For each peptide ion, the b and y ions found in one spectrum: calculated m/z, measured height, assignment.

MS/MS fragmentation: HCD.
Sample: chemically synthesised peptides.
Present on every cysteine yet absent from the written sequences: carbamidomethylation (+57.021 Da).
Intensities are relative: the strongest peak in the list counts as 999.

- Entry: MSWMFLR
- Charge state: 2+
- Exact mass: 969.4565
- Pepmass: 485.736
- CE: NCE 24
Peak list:
(175.119 80) "y1+"
(219.080 370) "b2+"
(288.203 70) "y2+"
(376.699 230) "y5++"
(405.159 130) "b3+"
(420.215 30) "y6++"
(435.271 410) "y3+"
(536.200 20) "b4+"
(566.312 669) "y4+"
(752.391 949) "y5+"
(839.423 999) "y6+"
//

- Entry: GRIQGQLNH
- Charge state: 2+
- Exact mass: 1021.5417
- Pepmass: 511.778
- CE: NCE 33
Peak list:
(156.077 999) "y1+"
(214.130 70) "b2+"
(270.120 250) "y2+"
(327.214 30) "b3+"
(383.204 60) "y3+"
(455.272 100) "b4+"
(568.284 60) "y5+"
(640.353 340) "b6+"
(753.437 300) "b7+"
(867.480 859) "b8+"
//

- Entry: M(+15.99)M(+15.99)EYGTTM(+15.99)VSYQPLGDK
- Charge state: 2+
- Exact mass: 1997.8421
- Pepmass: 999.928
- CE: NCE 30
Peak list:
(147.113 30) "y1+"
(262.140 30) "y2+"
(295.078 410) "b2+"
(319.161 290) "y3+"
(424.121 290) "b3+"
(432.245 30) "y4+"
(529.298 999) "y5+"
(587.184 200) "b4+"
(644.205 40) "b5+"
(657.357 110) "y6+"
(745.253 40) "b6+"
(820.420 110) "y7+"
(852.893 30) "y15++"
(907.452 420) "y8+"
(1006.520 150) "y9+"
(1153.556 50) "y10+"
(1254.604 140) "y11+"
(1412.673 220) "y13+"
(1575.736 50) "y14+"
//

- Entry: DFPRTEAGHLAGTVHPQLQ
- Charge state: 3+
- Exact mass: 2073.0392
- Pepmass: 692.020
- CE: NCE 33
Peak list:
(147.076 421) "y1+"
(260.160 189) "y2+"
(263.103 63) "b2+"
(388.219 32) "y3+"
(485.272 536) "y4+"
(506.236 999) "b9++"
(516.257 21) "b4+"
(562.778 284) "b10++"
(598.296 189) "b11++"
(622.331 63) "y5+"
(626.807 105) "b12++"
(629.339 42) "y12++"
(664.857 21) "y13++"
(677.331 168) "b13++"
(726.865 74) "b14++"
(746.347 74) "b6+"
(795.395 179) "b15++"
(817.384 53) "b7+"
(822.447 21) "y7+"
(874.405 568) "b8+"
(879.468 116) "y8+"
(906.479 21) "y17++"
(907.950 42) "b17++"
(950.505 221) "y9+"
(964.492 21) "b18++"
(1011.464 116) "b9+"
(1063.589 63) "y10+"
//

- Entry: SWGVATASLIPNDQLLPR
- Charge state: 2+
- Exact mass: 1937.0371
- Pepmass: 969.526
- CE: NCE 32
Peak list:
(175.119 20) "y1+"
(272.172 170) "y2+"
(274.119 150) "b2+"
(331.140 270) "b3+"
(385.256 50) "y3+"
(430.208 60) "b4+"
(498.340 20) "y4+"
(501.246 50) "b5+"
(602.293 20) "b6+"
(626.398 210) "y5+"
(673.330 20) "b7+"
(741.425 20) "y6+"
(760.362 10) "b8+"
(873.446 10) "b9+"
(952.521 999) "y8+"
(1065.605 270) "y9+"
(1178.689 130) "y10+"
(1265.721 280) "y11+"
(1336.758 160) "y12+"
(1437.806 150) "y13+"
(1508.843 140) "y14+"
(1664.933 20) "y16+"
//

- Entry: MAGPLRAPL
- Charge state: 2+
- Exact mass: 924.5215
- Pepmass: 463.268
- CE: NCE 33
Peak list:
(132.102 20) "y1+"
(203.085 200) "b2+"
(229.155 140) "y2+"
(260.106 70) "b3+"
(300.192 20) "y3+"
(333.719 270) "y6++"
(362.229 90) "y7++"
(456.293 110) "y4+"
(569.377 190) "y5+"
(626.344 60) "b6+"
(666.430 250) "y6+"
(697.381 40) "b7+"
(723.451 999) "y7+"
(794.488 629) "y8+"
//

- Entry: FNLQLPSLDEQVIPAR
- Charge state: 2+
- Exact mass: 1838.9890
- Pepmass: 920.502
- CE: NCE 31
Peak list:
(175.119 60) "y1+"
(262.119 260) "b2+"
(343.209 190) "y3+"
(375.203 140) "b3+"
(456.293 40) "y4+"
(503.261 90) "b4+"
(555.361 10) "y5+"
(612.833 30) "y11++"
(616.345 70) "b5+"
(669.375 30) "y12++"
(683.420 30) "y6+"
(812.462 80) "y7+"
(927.489 50) "y8+"
(1040.573 30) "y9+"
(1127.605 50) "y10+"
(1224.658 999) "y11+"
(1337.742 170) "y12+"
(1465.801 60) "y13+"
(1578.885 10) "y14+"
//

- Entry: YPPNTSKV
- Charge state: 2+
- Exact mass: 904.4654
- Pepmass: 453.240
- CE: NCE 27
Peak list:
(118.086 20) "y1+"
(246.181 20) "y2+"
(261.123 250) "b2+"
(323.182 100) "y6++"
(333.213 10) "y3+"
(371.708 839) "y7++"
(434.261 20) "y4+"
(548.304 30) "y5+"
(645.357 999) "y6+"
(660.299 20) "b6+"
(742.409 180) "y7+"
(788.394 20) "b7+"
//

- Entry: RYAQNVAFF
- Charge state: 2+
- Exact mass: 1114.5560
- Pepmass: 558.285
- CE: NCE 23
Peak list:
(166.086 210) "y1+"
(313.155 480) "y2+"
(317.159 20) "b5++"
(366.693 240) "b6++"
(384.192 40) "y3+"
(402.212 330) "b7++"
(475.746 120) "b8++"
(519.267 20) "b4+"
(633.310 80) "b5+"
(732.379 230) "b6+"
(803.416 999) "b7+"
(950.484 290) "b8+"
//

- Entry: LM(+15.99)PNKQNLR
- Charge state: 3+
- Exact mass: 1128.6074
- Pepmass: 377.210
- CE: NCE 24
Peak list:
(175.119 20) "y1+"
(261.127 90) "b2+"
(288.203 20) "y2+"
(329.703 20) "y5++"
(386.725 80) "y6++"
(402.246 50) "y3+"
(435.251 999) "y7++"
(508.769 120) "y8++"
(530.305 80) "y4+"
(658.399 80) "y5+"
(772.442 50) "y6+"
//